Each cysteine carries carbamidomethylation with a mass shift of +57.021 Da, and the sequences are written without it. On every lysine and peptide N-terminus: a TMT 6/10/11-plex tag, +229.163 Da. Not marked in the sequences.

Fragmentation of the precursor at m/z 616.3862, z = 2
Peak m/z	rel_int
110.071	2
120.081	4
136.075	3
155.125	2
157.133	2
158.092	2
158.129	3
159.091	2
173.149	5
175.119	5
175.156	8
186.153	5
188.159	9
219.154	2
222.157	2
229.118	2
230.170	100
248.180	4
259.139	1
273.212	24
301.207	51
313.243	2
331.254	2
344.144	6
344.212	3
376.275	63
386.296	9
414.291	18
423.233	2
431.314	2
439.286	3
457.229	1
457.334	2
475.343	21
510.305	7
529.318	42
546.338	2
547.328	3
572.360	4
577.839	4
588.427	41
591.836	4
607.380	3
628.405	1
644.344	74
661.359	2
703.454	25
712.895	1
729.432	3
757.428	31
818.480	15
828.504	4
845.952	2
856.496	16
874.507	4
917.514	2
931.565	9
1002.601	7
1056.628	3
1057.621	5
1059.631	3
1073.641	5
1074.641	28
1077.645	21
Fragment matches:
376.275	y1
475.343	y2
588.427	y3
703.454	y4
818.480	y5
931.565	y6
301.207	b1
414.291	b2
529.318	b3
644.344	b4
757.428	b5
856.496	b6
457.334	y2-H2O
273.212	a1
386.296	a2
729.432	a5
828.504	a6
607.380	precursor-H2O²⁺
229.118	internal ID
344.144	internal IDD
457.229	internal IDDL
230.170	tag ion
Likeliest peptide: AIDDLVK (99%)
Formula: C50[13C]8H100N10[15N]2O16 | Theoretical neutral mass: 1230.7589 Da | Error: -0.9 ppm | Intensity explained: 76% | Cleavages seen: 6 of 6 | Order not shown by the fragments: none

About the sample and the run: Proteins were subjected to digestion with trypsin.